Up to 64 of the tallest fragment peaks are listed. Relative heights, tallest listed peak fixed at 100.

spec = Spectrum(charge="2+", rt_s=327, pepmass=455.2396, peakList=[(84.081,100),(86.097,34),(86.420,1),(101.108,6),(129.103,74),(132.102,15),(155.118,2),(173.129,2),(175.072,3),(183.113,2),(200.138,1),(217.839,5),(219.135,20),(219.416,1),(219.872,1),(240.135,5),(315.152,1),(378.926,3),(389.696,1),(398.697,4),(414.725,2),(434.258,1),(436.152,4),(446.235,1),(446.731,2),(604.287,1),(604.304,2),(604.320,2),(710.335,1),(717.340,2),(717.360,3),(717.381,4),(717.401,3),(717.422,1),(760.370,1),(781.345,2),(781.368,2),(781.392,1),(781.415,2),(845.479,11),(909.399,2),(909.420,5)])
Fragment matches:
m/z 132.10: y1
m/z 219.14: y2
m/z 434.26: y4
m/z 710.34: y6
m/z 781.37: y7
m/z 200.14: b2
m/z 604.32: b5
m/z 389.70: b7^2
m/z 717.38: y7-CH4SO
m/z 183.11: b2-NH3
m/z 760.37: b7-H2O
m/z 101.11: a1
m/z 446.24: prec-H2O^2
m/z 446.73: prec-NH3^2
m/z 84.08: imm K-NH3
m/z 86.10: imm L/I
Candidate: KAM[+15.9949]EKSSL, 0.99
PTMs: oxidation on M3
Chemical formula: C37H68N10O14S
Calculated mass: 908.4637 Da
Error: +1.0 ppm
Matched intensity: 58%
Bonds covered: 6 of 7
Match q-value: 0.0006
Residues whose order the peaks leave open: M3-E4

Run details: The sample derives from Homo sapiens. Digestion: none; peptides measured without protease treatment. The experiment used orbitrap as its mass spectrometer.